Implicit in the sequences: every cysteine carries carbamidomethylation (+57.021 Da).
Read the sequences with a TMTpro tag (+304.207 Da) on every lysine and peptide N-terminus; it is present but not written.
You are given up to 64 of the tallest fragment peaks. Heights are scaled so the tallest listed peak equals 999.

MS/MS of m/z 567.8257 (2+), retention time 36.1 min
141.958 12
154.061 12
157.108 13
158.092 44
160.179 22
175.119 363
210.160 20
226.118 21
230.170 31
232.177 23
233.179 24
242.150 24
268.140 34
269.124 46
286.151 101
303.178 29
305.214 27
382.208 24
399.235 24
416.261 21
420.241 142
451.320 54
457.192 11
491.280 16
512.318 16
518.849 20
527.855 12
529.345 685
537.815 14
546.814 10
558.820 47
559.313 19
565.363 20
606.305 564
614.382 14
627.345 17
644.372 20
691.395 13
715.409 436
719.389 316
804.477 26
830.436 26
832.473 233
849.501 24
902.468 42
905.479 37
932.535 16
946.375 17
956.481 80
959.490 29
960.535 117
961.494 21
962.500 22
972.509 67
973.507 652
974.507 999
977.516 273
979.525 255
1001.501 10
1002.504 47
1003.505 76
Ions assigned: 157.11 -> y1-H2O | 158.09 -> y1-NH3 | 175.12 -> y1 | 242.15 -> internal LQ | 286.15 -> y2-NH3 | 303.18 -> y2 | 305.21 -> intact tag | 399.24 -> y3-NH3 | 416.26 -> y3 | 420.24 -> b1 | 491.28 -> b2 | 512.32 -> y4-NH3 | 529.35 -> y4 | 558.82 -> p-H2O++ | 559.31 -> p-NH3++ | 606.31 -> b3 | 627.35 -> y5-NH3 | 644.37 -> y5 | 691.40 -> a4 | 715.41 -> y6 | 719.39 -> b4 | 804.48 -> a5 | 832.47 -> b5 | 932.54 -> a6 | 960.54 -> b6
Best match: DADLLQR, 99%
PTMs: only the fixed ones | Formula: C42[13C]7H84N12[15N]2O16 | Backbone bonds with an ion: 6 of 6 | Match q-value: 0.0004 | Residues the ladder does not order: none

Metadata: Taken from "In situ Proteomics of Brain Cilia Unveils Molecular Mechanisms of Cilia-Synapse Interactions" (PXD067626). The sample was taken from Mus musculus. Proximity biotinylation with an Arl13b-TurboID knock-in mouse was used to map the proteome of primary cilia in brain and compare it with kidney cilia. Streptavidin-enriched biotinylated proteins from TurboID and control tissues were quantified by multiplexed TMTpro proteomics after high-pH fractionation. Proteolytic enzyme: trypsin. Fragmentation type: HCD.